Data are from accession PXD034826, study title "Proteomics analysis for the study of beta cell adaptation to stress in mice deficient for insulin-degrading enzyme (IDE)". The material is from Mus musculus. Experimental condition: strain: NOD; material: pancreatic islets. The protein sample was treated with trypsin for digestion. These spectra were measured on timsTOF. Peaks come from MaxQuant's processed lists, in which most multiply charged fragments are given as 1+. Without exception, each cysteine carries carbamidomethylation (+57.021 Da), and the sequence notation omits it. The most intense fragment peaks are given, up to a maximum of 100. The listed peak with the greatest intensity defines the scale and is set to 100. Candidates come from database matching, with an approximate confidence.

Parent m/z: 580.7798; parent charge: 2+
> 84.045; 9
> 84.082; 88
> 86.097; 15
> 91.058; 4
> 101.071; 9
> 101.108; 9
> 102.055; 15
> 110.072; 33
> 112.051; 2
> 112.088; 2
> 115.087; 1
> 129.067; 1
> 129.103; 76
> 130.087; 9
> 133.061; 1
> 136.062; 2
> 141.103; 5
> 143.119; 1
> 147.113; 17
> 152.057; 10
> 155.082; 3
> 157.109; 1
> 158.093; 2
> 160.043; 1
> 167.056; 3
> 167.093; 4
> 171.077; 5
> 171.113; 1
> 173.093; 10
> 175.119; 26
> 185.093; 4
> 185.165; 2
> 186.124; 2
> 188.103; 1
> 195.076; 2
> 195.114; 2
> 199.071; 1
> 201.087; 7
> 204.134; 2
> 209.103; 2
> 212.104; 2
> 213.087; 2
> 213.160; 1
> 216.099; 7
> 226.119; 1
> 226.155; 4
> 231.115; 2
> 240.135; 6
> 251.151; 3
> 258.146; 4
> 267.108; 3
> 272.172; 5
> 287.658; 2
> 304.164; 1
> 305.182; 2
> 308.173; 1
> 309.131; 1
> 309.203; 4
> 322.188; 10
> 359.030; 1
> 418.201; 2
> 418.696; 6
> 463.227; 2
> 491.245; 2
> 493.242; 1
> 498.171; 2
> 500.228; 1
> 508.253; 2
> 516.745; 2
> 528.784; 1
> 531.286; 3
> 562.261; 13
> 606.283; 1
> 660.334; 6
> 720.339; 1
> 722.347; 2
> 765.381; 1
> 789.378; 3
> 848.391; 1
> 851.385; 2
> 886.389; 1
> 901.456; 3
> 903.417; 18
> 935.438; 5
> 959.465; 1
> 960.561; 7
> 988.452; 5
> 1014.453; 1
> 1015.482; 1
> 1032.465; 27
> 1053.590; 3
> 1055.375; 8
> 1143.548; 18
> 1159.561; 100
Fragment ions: y1 (175.119) | y2 (304.164) | y3 (418.201) | y4 (531.286) | y5 (660.334) | y6 (789.378) | y7 (903.417) | y8 (1032.465) | b2 (258.146) | y1-H2O (157.109) | y1-NH3 (158.093) | y7-NH3 (886.389) | y8-H2O (1014.453) | b2-H2O (240.135) | a1 (101.108) | imm(E-H2O) (84.045) | imm(K-NH3) (84.082) | imm(L/I) (86.097) | imm(E) (102.055) | imm(R-NH3) (112.088)
Ranked matches: {"KENEELNER": 0.99}
Mods: none | Elemental formula: C46H77N15O20 | Bond coverage: 8 of 8 | Taxon: Mus musculus | Precursor neutral mass: 1159.545 Da